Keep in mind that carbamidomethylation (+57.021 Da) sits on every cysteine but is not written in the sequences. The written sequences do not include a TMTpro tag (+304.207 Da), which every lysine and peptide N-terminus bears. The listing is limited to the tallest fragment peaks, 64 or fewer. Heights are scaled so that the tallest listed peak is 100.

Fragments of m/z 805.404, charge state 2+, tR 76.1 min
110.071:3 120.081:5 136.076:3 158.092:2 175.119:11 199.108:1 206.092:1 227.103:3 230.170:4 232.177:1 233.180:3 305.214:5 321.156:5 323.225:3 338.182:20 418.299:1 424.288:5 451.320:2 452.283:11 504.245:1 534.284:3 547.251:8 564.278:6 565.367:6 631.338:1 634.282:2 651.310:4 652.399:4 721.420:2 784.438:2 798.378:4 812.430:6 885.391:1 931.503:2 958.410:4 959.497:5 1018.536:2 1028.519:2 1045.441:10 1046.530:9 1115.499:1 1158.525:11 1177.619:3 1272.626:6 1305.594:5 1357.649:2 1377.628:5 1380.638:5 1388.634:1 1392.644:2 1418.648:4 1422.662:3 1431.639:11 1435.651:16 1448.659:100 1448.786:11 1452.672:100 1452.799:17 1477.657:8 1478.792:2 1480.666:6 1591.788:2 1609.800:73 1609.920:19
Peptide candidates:
#1 FLSCFSPEYR [high]
Modifications: only the fixed ones
Theoretical neutral mass: 1608.7931 Da
Share of listed intensity explained: 40%
Bond coverage: 8 of 9
Organism: Rattus norvegicus
Fragment annotation: [(120.08, "imm F"), (136.08, "imm Y"), (158.09, "y1-NH3"), (175.12, "y1"), (305.21, "tag ion"), (321.16, "y2-NH3"), (338.18, "y2"), (424.29, "a1"), (452.28, "b1"), (547.25, "y4-NH3"), (564.28, "y4"), (565.37, "b2"), (634.28, "y5-NH3"), (651.31, "y5"), (652.40, "b3"), (784.44, "a4"), (798.38, "y6"), (812.43, "b4"), (931.50, "a5"), (958.41, "y7"), (959.50, "b5"), (1018.54, "a6"), (1028.52, "b6-H2O"), (1045.44, "y8"), (1046.53, "b6"), (1158.53, "y9"), (1272.63, "b8"), (1609.80, "prec")]

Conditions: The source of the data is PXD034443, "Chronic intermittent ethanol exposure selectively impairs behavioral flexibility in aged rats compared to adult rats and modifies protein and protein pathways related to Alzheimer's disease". Sampled organism(s): Rattus norvegicus. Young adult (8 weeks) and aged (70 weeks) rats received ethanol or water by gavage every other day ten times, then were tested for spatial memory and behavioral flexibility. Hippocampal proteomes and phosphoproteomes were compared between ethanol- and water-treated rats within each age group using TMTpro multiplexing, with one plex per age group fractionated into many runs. Conditions of this sample: material: hippocampus; time: aged (70 weeks old at start); tmt mix: ethanol gavage and water gavage rats; fraction: 15. The proteins underwent trypsin digestion. Instrument of acquisition: Q Exactive HF.